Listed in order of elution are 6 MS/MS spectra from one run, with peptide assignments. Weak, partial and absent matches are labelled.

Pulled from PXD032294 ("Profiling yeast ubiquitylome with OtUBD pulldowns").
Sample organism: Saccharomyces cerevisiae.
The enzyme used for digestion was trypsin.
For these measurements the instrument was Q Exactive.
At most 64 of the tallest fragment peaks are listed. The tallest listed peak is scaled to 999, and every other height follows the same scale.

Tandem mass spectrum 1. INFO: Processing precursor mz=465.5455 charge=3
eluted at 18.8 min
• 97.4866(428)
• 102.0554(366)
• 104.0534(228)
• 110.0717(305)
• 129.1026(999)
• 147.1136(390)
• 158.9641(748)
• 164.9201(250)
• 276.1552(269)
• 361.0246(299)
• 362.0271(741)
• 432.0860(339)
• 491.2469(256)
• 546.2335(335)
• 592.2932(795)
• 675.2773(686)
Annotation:
102.0554	immonium E
104.0534	immonium M
129.1026	y1-H2O
147.1136	y1
276.1552	y2
491.2469	y4
546.2335	b4
592.2932	y5
675.2773	b5
Top candidate: MREEEQTSQEK
Assignment confidence: almost certain, 99%
Close rivals: none in contention
Monoisotopic mass: 1393.6144 Da
Mass error: +0.2 ppm
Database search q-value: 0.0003
Source protein: General transcriptional corepressor CYC8 (CYC8, P14922)
Location: 932-942

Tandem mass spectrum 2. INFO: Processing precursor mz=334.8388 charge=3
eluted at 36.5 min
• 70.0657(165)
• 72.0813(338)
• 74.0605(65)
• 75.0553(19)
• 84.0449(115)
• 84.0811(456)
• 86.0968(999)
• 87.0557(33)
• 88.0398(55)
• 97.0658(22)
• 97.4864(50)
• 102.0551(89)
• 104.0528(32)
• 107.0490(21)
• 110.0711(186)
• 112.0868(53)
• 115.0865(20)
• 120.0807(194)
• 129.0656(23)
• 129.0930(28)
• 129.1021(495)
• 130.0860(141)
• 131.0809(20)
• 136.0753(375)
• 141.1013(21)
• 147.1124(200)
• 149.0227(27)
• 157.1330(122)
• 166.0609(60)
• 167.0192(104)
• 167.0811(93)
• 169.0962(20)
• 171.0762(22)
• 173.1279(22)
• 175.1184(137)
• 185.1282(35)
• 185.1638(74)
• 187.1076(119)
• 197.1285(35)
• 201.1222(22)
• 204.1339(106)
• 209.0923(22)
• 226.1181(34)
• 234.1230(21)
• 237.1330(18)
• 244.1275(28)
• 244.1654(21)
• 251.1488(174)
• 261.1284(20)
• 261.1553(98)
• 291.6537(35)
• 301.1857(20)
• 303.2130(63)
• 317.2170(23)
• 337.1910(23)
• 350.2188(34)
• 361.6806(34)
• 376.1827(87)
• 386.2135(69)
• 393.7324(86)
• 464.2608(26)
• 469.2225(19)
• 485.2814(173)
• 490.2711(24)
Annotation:
72.0813	immonium V
74.0605	y1²⁺
84.0811	immonium K-NH3
86.0968	immonium L/I
87.0557	immonium N
88.0398	immonium D
110.0711	immonium H
129.1021	y1-H2O
130.0860	y1-NH3
131.0809	y2²⁺
136.0753	immonium Y
147.1124	y1
237.1330	int. HV
244.1275	y2-NH3
251.1488	b2
261.1553	y2
350.2188	b3
376.1827	y3
464.2608	b4
Top candidate: IHVNYDNK
Assignment confidence: almost certain, 99%
Close rivals: none in contention
Monoisotopic mass: 1001.4930 Da
Mass error: +1.5 ppm
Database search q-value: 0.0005
Source protein: Glutamine--tRNA ligase (GLN4, P13188)
Location: 664-671

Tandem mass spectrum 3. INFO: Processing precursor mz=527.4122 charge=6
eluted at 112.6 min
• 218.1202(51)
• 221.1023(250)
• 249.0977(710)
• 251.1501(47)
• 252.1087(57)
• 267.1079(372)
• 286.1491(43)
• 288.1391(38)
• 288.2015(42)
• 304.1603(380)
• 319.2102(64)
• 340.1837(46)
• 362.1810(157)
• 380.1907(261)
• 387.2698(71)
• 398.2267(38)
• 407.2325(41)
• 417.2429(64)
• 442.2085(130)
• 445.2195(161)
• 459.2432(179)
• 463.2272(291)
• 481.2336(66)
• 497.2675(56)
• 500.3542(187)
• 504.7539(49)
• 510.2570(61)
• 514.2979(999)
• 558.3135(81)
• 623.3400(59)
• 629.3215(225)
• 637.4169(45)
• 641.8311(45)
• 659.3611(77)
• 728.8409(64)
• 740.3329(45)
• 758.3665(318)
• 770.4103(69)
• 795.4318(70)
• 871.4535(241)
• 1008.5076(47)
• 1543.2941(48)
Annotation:
249.0977	b2-H2O
251.1501	int. HL
252.1087	int. HN
267.1079	b2
286.1491	y2-H2O
304.1603	y2
340.1837	int. PLE
362.1810	b3-H2O
380.1907	b3
417.2429	y3
463.2272	b4-H2O
481.2336	b4
497.2675	y4-NH3
504.7539	y8²⁺
514.2979	y4
629.3215	y5
758.3665	y6
871.4535	y7
1008.5076	y8
Top candidate: EHLTEGGNM[Oxidation]AFHNHLNDFAHIEDPLER
Assignment confidence: highly likely, 90%
Close rivals: none in contention
Monoisotopic mass: 3158.4264 Da
Mass error: +1.0 ppm
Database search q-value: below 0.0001
Source protein: Inorganic phosphate transporter PHO84 (PHO84, P25297)
Location: 19-45

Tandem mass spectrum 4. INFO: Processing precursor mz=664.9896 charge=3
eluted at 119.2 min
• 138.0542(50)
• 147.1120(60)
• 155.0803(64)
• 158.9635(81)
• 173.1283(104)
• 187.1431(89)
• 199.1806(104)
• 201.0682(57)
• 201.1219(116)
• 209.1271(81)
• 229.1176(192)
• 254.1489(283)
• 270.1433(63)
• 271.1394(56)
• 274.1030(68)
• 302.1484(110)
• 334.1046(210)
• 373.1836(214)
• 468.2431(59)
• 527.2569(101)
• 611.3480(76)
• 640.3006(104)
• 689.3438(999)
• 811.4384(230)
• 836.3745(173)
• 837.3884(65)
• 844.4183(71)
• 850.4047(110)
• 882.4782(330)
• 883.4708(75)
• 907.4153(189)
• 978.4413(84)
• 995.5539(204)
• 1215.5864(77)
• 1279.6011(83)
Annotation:
147.1120	y1
201.1219	a2
229.1176	b2
254.1489	int. VPG
274.1030	int. GDT
302.1484	int. PGF
373.1836	int. PGFA
640.3006	y13²⁺
689.3438	y7
836.3745	y8
907.4153	y9
1279.6011	y13
Top candidate: IDLGDTVPGFAAM[Oxidation]PESAASK
Assignment confidence: highly likely, 90%
Close rivals: none in contention
Monoisotopic mass: 1991.9510 Da
Mass error: -2.0 ppm
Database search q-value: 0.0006
Source protein: Ceramide synthase LAG1 (LAG1, P38703)
Location: 28-47

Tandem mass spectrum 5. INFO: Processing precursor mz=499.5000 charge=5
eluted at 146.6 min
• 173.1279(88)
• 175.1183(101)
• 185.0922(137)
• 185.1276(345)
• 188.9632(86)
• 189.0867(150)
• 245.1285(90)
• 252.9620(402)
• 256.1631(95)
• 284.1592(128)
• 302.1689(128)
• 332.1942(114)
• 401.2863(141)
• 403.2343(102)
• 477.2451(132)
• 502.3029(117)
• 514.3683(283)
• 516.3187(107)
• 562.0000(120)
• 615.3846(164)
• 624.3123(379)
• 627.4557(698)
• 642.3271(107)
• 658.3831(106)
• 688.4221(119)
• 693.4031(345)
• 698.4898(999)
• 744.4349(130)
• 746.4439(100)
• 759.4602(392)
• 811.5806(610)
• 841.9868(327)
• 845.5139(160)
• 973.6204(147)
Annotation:
175.1183	y1
185.1276	b2
256.1631	b3
284.1592	int. VPS
332.1942	int. AIF
516.3187	b5
615.3846	b6
693.4031	y12²⁺
746.4439	y6
841.9868	y15²⁺
845.5139	y7
973.6204	y8
Top candidate: ALAIFVPVPSLAGFHKVQTKLTR
Assignment confidence: highly likely, 90%
Close rivals: none in contention
Monoisotopic mass: 2492.4631 Da
Mass error: +0.2 ppm
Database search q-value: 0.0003
Source protein: Small ribosomal subunit protein eS7A (RPS7A, P26786)
Location: 57-79

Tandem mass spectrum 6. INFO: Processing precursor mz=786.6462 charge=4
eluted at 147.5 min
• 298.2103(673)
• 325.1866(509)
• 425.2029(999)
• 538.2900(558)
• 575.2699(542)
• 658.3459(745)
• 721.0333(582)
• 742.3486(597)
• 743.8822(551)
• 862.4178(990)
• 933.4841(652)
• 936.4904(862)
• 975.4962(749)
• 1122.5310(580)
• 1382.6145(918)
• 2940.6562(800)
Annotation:
742.3486	b6
862.4178	y7
975.4962	y8
1122.5310	y9
1382.6145	b12
Top candidate: YAQIEHPEEVADLVGISAVM[Oxidation]IQDMQGKR
Assignment confidence: about even, 60%
Close rivals: none in contention